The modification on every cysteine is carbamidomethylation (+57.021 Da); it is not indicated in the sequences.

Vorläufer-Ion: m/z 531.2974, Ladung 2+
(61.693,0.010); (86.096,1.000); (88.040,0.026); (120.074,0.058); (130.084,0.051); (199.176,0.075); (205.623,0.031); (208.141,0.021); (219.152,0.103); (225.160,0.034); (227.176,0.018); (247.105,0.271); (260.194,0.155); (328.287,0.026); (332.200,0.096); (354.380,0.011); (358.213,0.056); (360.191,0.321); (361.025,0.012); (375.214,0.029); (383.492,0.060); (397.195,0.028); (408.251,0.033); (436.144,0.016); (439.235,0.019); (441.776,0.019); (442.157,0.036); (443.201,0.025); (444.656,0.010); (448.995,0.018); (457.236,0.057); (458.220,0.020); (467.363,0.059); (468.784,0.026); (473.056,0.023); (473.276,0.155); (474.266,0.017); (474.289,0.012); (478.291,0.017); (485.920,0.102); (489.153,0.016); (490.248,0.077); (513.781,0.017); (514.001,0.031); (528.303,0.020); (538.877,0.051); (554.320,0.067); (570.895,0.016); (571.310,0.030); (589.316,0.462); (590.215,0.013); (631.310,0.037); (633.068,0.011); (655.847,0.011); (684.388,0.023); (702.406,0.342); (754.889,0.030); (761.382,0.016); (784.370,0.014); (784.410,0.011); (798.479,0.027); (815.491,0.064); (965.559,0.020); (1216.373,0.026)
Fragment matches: y2 260.194 | y4 490.248 | y5 589.316 | y6 702.406 | y7 815.491 | y7^2+ 408.251 | b2 247.105 | b3 360.191 | b4 473.276 | y1-NH3 130.084 | y5-H2O 571.310 | y6-H2O 684.388 | a3 332.200 | int(LL) 227.176 | Imm-L/I 86.096 | Imm-D 88.040
First choice: [+27.9949]-FALLVDDLK
Estimated confidence: fairly confident
Modifications: formylation on the N-terminus
Molecular formula: C50H80N10O15
Monoisotopic mass: 1060.5805 Da
Precursor error: -0.2 ppm
Explained intensity: 68%
Backbone bonds with an ion: 5 of 8
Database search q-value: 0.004

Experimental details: The origin of the sample is Morus alba. The sample: material: suspension culture cells; extract: total protein, phenol extraction, tryptic digest; time: 72 h. The digesting enzyme was trypsin. How were the spectra acquired? On 6550 iFunnel Q-TOF LC/MS, using CID.